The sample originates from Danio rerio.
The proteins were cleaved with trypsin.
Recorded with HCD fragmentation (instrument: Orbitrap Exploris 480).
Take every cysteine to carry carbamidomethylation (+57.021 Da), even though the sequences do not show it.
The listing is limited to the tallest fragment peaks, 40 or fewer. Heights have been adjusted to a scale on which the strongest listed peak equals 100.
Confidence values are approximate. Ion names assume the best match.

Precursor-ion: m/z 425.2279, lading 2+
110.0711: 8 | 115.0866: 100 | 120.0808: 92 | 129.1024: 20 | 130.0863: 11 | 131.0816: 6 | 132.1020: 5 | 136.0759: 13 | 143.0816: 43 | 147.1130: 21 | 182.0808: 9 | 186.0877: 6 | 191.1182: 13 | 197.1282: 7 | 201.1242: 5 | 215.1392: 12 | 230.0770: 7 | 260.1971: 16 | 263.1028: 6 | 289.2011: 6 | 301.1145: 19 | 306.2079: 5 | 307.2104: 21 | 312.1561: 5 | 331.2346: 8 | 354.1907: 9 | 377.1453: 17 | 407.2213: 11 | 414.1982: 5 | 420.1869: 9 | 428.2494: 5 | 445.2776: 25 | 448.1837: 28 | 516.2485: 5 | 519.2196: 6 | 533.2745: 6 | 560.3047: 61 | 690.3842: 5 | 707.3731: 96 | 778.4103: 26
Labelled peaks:
- y1, 147.11
- y2, 260.20
- y3, 331.23
- y4, 445.28
- y5, 560.30
- y6, 707.37
- y6^2, 354.19
- y7, 778.41
- b2, 143.08
- b5, 519.22
- y1-H2O, 129.10
- y1-NH3, 130.09
- y4-NH3, 428.25
- a2, 115.09
- internal-NA, 186.09
- internal-DN, 230.08
- internal-FD, 263.10
- internal-DNA, 301.11
- internal-FDN, 377.15
- internal-DNAL, 414.20
- internal-AFDN, 448.18
- Imm-F, 120.08
Hits:
1. AAFDNALK (high, 99%)
Mods: none; Chemical formula: C38H60N10O12; Precursor error: +2.4 ppm; Intensity explained: 80%; Cleavages seen: 7 of 7; Source protein: Thioredoxin (txnb, Q6DGI6)